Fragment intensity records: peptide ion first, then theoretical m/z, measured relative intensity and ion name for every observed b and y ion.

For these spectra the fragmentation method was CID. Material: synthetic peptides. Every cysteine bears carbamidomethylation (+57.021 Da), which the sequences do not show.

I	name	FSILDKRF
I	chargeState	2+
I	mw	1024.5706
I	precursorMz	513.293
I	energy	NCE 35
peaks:
1) 235.108 / 19 "b2"
2) 322.187 / 4 "y2"
3) 339.700 / 10 "y5^2+"
4) 348.192 / 4 "b3"
5) 396.242 / 77 "y6^2+"
6) 430.753 / 19 "b7^2+"
7) 439.758 / 100 "y7^2+"
8) 450.282 / 38 "y3"
9) 461.276 / 2 "b4"
10) 565.309 / 22 "y4"
11) 576.303 / 8 "b5"
12) 678.393 / 72 "y5"
13) 791.477 / 30 "y6"
14) 860.499 / 2 "b7"
15) 878.509 / 8 "y7"

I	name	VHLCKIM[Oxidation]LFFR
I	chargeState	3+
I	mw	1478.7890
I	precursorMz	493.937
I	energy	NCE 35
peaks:
1) 175.119 / 2 "y1"
2) 237.135 / 22 "b2"
3) 322.187 / 2 "y2"
4) 350.219 / 7 "b3"
5) 365.191 / 1 "y5^2+"
6) 376.218 / 2 "b6^2+"
7) 421.733 / 3 "y6^2+"
8) 449.736 / 3 "b7^2+"
9) 469.256 / 5 "y3"
10) 485.781 / 14 "y7^2+"
11) 510.249 / 1 "b4"
12) 565.796 / 22 "y8^2+"
13) 582.340 / 5 "y4"
14) 622.338 / 100 "y9^2+"
15) 638.344 / 2 "b5"
16) 653.346 / 1 "b10^2+"
17) 690.868 / 2 "y10^2+"
18) 729.375 / 4 "y5"
19) 842.459 / 3 "y6"
20) 970.554 / 2 "y7"

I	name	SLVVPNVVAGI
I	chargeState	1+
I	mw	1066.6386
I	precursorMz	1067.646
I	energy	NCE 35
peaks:
1) 458.297 / 1 "y5"
2) 610.356 / 6 "b6"
3) 669.393 / 100 "y7"
4) 709.424 / 27 "b7"
5) 768.461 / 24 "y8"
6) 808.493 / 28 "b8"
7) 867.530 / 4 "y9"
8) 879.530 / 27 "b9"
9) 936.551 / 18 "b10"

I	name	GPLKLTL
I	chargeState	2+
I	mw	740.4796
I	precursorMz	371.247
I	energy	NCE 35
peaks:
1) 132.102 / 35 "y1"
2) 155.081 / 34 "b2"
3) 233.150 / 20 "y2"
4) 268.166 / 23 "b3"
5) 294.210 / 8 "y5^2+"
6) 305.700 / 12 "b6^2+"
7) 342.736 / 38 "y6^2+"
8) 346.234 / 10 "y3"
9) 396.261 / 13 "b4"
10) 474.329 / 59 "y4"
11) 509.345 / 21 "b5"
12) 587.413 / 100 "y5"
13) 610.392 / 99 "b6"

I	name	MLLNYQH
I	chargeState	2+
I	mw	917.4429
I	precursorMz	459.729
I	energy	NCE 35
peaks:
1) 156.077 / 2 "y1"
2) 245.132 / 36 "b2"
3) 284.135 / 2 "y2"
4) 337.666 / 5 "y5^2+"
5) 358.216 / 12 "b3"
6) 394.208 / 3 "y6^2+"
7) 447.199 / 10 "y3"
8) 472.259 / 2 "b4"
9) 561.242 / 30 "y4"
10) 635.322 / 1 "b5"
11) 674.326 / 100 "y5"
12) 763.381 / 2 "b6"
13) 787.410 / 12 "y6"

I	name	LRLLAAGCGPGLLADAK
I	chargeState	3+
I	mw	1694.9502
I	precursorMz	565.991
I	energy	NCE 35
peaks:
1) 218.150 / 23 "y2"
2) 270.192 / 2 "b2"
3) 315.695 / 1 "y6^2+"
4) 319.721 / 3 "b6^2+"
5) 333.177 / 15 "y3"
6) 348.232 / 4 "b7^2+"
7) 383.277 / 4 "b3"
8) 392.732 / 88 "y8^2+"
9) 404.214 / 30 "y4"
10) 421.243 / 71 "y9^2+"
11) 428.247 / 24 "b8^2+"
12) 456.758 / 50 "b9^2+"
13) 496.361 / 18 "b4"
14) 501.258 / 24 "y10^2+"
15) 505.284 / 8 "b10^2+"
16) 517.298 / 51 "y5"
17) 529.769 / 100 "y11^2+"
18) 533.795 / 14 "b11^2+"
19) 590.337 / 56 "b12^2+"
20) 600.806 / 11 "y13^2+"
21) 630.382 / 13 "y6"
22) 638.435 / 25 "b6"
23) 646.879 / 33 "b13^2+"
24) 682.398 / 23 "b14^2+"
25) 687.404 / 13 "y7"
26) 695.456 / 19 "b7"
27) 713.890 / 4 "y15^2+"
28) 739.911 / 57 "b15^2+"
29) 775.430 / 16 "b16^2+"
30) 784.456 / 72 "y8"
31) 841.478 / 53 "y9"
32) 855.487 / 28 "b8"
33) 912.508 / 36 "b9"
34) 1001.508 / 4 "y10"
35) 1058.530 / 2 "y11"

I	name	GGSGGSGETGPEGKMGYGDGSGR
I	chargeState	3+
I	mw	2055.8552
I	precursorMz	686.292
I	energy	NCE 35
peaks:
1) 246.114 / 3 "y5^2+"
2) 259.104 / 2 "b4"
3) 316.125 / 2 "b5"
4) 356.156 / 3 "y7^2+"
5) 376.194 / 23 "y4"
6) 450.187 / 7 "y9^2+"
7) 491.221 / 8 "y5"
8) 514.235 / 10 "y10^2+"
9) 542.746 / 59 "y11^2+"
10) 548.242 / 43 "y6"
11) 579.755 / 2 "b14^2+"
12) 589.221 / 7 "b8"
13) 607.267 / 10 "y12^2+"
14) 645.275 / 20 "b15^2+"
15) 655.793 / 56 "y13^2+"
16) 673.786 / 16 "b16^2+"
17) 711.306 / 20 "y7"
18) 734.828 / 100 "y15^2+"
19) 747.290 / 7 "b10"
20) 755.317 / 13 "b17^2+"
21) 768.327 / 41 "y8"
22) 783.828 / 5 "b18^2+"
23) 799.349 / 26 "y16^2+"
24) 827.860 / 57 "y17^2+"
25) 841.342 / 13 "b19^2+"
26) 871.376 / 75 "y18^2+"
27) 899.368 / 64 "y9"
28) 928.397 / 67 "y20^2+"
29) 971.913 / 11 "y21^2+"
30) 973.386 / 13 "b12"
31) 1030.407 / 2 "b13"
32) 1084.484 / 3 "y11"

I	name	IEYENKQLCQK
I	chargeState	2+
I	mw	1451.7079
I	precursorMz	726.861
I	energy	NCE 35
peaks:
1) 243.134 / 6 "b2"
2) 275.171 / 3 "y2"
3) 406.197 / 4 "b3"
4) 435.202 / 14 "y3"
5) 459.745 / 5 "y7^2+"
6) 524.266 / 2 "y8^2+"
7) 535.240 / 4 "b4"
8) 548.286 / 15 "y4"
9) 605.798 / 100 "y9^2+"
10) 649.283 / 3 "b5"
11) 653.808 / 1 "b10^2+"
12) 670.319 / 17 "y10^2+"
13) 676.345 / 17 "y5"
14) 777.378 / 4 "b6"
15) 804.440 / 10 "y6"
16) 905.436 / 8 "b7"
17) 918.483 / 22 "y7"
18) 1018.520 / 12 "b8"
19) 1047.525 / 12 "y8"
20) 1178.551 / 6 "b9"
21) 1210.589 / 13 "y9"
22) 1306.610 / 4 "b10"

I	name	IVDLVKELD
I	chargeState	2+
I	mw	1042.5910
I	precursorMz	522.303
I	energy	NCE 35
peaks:
1) 213.160 / 22 "b2"
2) 247.129 / 5 "y2"
3) 302.171 / 1 "y5^2+"
4) 328.187 / 14 "b3"
5) 358.713 / 2 "y6^2+"
6) 376.171 / 2 "y3"
7) 399.242 / 10 "b7^2+"
8) 416.227 / 3 "y7^2+"
9) 441.271 / 38 "b4"
10) 455.784 / 61 "b8^2+"
11) 465.761 / 9 "y8^2+"
12) 504.266 / 100 "y4"
13) 540.339 / 14 "b5"
14) 603.335 / 32 "y5"
15) 668.434 / 8 "b6"
16) 716.419 / 32 "y6"
17) 797.477 / 18 "b7"
18) 831.446 / 82 "y7"
19) 910.561 / 38 "b8"
20) 930.514 / 4 "y8"

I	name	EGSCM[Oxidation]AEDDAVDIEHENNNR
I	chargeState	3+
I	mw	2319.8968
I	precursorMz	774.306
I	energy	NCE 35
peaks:
1) 289.162 / 1 "y2"
2) 392.178 / 2 "y6^2+"
3) 456.700 / 3 "y7^2+"
4) 513.242 / 6 "y8^2+"
5) 517.248 / 5 "y4"
6) 570.755 / 16 "y9^2+"
7) 620.289 / 6 "y10^2+"
8) 646.290 / 5 "y5"
9) 655.808 / 16 "y11^2+"
10) 713.321 / 18 "y12^2+"
11) 783.349 / 6 "y6"
12) 835.356 / 59 "y14^2+"
13) 870.875 / 100 "y15^2+"
14) 896.276 / 2 "b8"
15) 912.392 / 9 "y7"
16) 944.392 / 35 "y16^2+"
17) 1024.408 / 7 "y17^2+"
18) 1025.476 / 6 "y8"
19) 1067.924 / 1 "y18^2+"
20) 1140.503 / 3 "y9"

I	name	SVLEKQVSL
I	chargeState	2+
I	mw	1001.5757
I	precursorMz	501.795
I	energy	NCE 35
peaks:
1) 187.108 / 26 "b2"
2) 219.134 / 33 "y2"
3) 300.192 / 11 "b3"
4) 318.202 / 3 "y3"
5) 343.198 / 2 "b6^2+"
6) 408.745 / 100 "y7^2+"
7) 429.234 / 11 "b4"
8) 436.248 / 20 "b8^2+"
9) 446.261 / 3 "y4"
10) 458.279 / 1 "y8^2+"
11) 557.329 / 3 "b5"
12) 574.356 / 23 "y5"
13) 685.388 / 12 "b6"
14) 703.398 / 37 "y6"
15) 784.456 / 60 "b7"
16) 816.483 / 89 "y7"
17) 871.488 / 24 "b8"

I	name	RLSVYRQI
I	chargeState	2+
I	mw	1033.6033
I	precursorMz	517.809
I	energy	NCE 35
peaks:
1) 260.160 / 3 "y2"
2) 270.192 / 5 "b2"
3) 357.224 / 5 "b3"
4) 383.216 / 2 "y6^2+"
5) 388.232 / 98 "b6^2+"
6) 416.262 / 3 "y3"
7) 439.758 / 8 "y7^2+"
8) 452.262 / 100 "b7^2+"
9) 456.293 / 29 "b4"
10) 579.325 / 5 "y4"
11) 619.356 / 37 "b5"
12) 678.393 / 5 "y5"
13) 765.425 / 24 "y6"
14) 775.457 / 12 "b6"
15) 878.509 / 25 "y7"

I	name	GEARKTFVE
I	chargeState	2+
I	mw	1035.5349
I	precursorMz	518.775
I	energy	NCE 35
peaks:
1) 148.060 / 1 "y1"
2) 187.071 / 6 "b2"
3) 247.129 / 13 "y2"
4) 258.108 / 1 "b3"
5) 394.197 / 3 "y3"
6) 395.714 / 6 "b7^2+"
7) 414.210 / 8 "b4"
8) 425.743 / 100 "y7^2+"
9) 445.248 / 60 "b8^2+"
10) 542.305 / 8 "b5"
11) 623.340 / 2 "y5"
12) 643.352 / 9 "b6"
13) 790.421 / 14 "b7"
14) 850.478 / 2 "y7"
15) 889.489 / 5 "b8"